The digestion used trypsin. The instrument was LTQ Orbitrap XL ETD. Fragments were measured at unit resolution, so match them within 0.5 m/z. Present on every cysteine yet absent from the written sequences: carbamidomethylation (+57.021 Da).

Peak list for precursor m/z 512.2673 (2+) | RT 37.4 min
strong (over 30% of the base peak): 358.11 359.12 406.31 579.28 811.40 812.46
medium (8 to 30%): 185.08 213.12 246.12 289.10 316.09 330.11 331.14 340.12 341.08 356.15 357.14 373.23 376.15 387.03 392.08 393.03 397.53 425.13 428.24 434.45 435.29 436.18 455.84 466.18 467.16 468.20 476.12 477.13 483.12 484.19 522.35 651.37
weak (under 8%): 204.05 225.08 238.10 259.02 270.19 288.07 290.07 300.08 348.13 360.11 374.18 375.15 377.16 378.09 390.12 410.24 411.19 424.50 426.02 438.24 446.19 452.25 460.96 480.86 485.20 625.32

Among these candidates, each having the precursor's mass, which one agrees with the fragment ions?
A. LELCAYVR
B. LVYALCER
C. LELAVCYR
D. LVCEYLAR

Answer: D (LVCEYLAR).

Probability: 99%
Assigned peaks:
213.12 → b2
246.12 → y2
373.23 → b3
406.31 → y6(2+)
455.84 → y7(2+)
484.19 → b4-H2O
485.20 → b4-H2O M+1
522.35 → y4
651.37 → y5
811.40 → y6
812.46 → y6 M+1